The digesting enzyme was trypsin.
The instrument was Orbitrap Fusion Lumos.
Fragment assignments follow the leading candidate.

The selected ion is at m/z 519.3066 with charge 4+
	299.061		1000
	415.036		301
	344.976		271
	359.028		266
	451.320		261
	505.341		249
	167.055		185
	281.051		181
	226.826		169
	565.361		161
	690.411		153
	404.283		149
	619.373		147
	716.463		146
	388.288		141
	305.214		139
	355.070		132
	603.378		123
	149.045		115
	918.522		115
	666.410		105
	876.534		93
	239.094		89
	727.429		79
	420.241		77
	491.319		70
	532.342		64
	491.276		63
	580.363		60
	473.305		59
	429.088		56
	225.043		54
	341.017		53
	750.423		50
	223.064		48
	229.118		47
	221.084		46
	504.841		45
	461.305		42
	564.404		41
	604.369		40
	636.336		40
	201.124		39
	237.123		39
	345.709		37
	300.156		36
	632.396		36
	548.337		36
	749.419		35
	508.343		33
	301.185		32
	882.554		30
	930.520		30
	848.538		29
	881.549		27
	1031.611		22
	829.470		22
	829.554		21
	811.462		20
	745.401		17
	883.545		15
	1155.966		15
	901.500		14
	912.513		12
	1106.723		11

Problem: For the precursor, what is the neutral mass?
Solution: 2073.197 Da, where the mass equals 4 times (m/z − 1.00728).

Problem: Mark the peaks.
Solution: 451.320 is y1, 565.361 is y2, 666.410 is y3, 829.470 is y4, 930.520 is y5, 404.283 is b1, 491.319 is b2, 619.373 is b3, 690.411 is b4, 918.522 is b6, 1031.611 is b7, 548.337 is y2-NH3, 811.462 is y4-H2O, 912.513 is y5-H2O, 473.305 is b2-H2O, 901.500 is b6-NH3, 300.156 is ALD internal, 305.214 is whole tag

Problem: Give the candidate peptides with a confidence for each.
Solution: [TMTpro]-VSQALDILTYTNK[TMTpro], probability 99%

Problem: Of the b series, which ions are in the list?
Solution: b1, b2, b3, b4, b6 and b7.

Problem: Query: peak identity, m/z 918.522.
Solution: For m/z 918.522, the assignment is b6: the first 6 residues (VSQALD), charge 1+.

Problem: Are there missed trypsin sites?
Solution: There are none.